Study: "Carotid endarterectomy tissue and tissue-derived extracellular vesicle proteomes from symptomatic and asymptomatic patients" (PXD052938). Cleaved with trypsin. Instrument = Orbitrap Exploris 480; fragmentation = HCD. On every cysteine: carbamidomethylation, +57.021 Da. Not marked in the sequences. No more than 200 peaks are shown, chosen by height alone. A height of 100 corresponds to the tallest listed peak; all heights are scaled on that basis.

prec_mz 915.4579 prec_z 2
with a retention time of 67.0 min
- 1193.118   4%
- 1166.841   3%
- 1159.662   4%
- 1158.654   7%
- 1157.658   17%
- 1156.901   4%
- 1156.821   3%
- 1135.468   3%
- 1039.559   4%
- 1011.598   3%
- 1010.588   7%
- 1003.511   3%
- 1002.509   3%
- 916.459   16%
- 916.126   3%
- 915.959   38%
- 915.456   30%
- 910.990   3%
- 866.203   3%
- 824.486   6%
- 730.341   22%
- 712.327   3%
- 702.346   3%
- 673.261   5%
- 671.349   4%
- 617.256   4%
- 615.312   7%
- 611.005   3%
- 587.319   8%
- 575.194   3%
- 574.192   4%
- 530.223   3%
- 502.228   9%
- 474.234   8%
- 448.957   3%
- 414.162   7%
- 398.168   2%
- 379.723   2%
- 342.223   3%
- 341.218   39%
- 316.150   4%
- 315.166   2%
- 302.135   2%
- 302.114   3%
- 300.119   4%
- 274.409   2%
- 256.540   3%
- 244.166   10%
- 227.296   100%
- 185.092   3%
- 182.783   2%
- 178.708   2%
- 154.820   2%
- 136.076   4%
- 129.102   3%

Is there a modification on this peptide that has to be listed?
The answer is no.

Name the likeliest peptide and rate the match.
PSDNCVFSVELQLPPK (secure)

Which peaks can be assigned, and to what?
mz,ion
244.166,y2
341.218,y3
824.486,y7
1010.588,y9
1157.658,y10
185.092,b2
300.119,b3
414.162,b4
574.192,b5
673.261,b6
1135.468,b10
129.102,y1-H2O
915.456,p^2
316.150,int(SVE)
342.223,y3 isotope
575.194,b5 isotope
915.959,p^2 isotope
916.459,p^2 2nd isotope
1011.598,y9 isotope
1158.654,y10 isotope
1159.662,y10 2nd isotope

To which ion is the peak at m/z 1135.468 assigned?
Ion: b10. m/z: 1135.468. Corresponds to the first 10 residues (PSDNCVFSVE), charge 1+.